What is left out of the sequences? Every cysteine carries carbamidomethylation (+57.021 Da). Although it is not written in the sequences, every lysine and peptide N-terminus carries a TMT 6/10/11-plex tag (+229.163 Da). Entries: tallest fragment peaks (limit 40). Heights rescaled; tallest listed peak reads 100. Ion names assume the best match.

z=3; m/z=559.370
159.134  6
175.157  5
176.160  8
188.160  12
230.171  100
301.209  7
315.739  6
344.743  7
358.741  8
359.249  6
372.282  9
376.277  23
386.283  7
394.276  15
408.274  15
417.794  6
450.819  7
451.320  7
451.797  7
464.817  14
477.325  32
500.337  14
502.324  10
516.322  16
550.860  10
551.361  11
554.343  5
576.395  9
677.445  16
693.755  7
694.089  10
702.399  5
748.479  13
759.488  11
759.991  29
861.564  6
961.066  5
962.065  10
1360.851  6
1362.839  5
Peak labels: 376.277: y1 +K; 477.325: y2 +T; 576.395: y3 +V; 677.445: y4 +T; 748.479: y5 +A; 861.564: y6 +L; 358.741: b2++ +EK; 408.274: b3++ +V; 464.817: b4++ +L; 500.337: b5++ +A; 550.860: b6++ +T; 359.249: y1-NH3; 230.171: tag ion; 551.361: b6++ isotope
Best match: EKVLATVTK, 99%
Calculated mass: 1675.0852 Da
Intensity explained: 55%
Source protein: Large ribosomal subunit protein eL6 (Rpl6, P47911)
Location: 94-102
Species: Mus musculus
Measured neutral mass: 1675.088 Da

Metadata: Sample from Mus musculus. Sample details: strain: C3H/10T1/2; material: cell lysate; extract: 4xS1m aptamer RNA pulldown, RNase A eluate. Digestion protease: trypsin. MS instrument: LTQ Orbitrap Elite | fragmentation: HCD.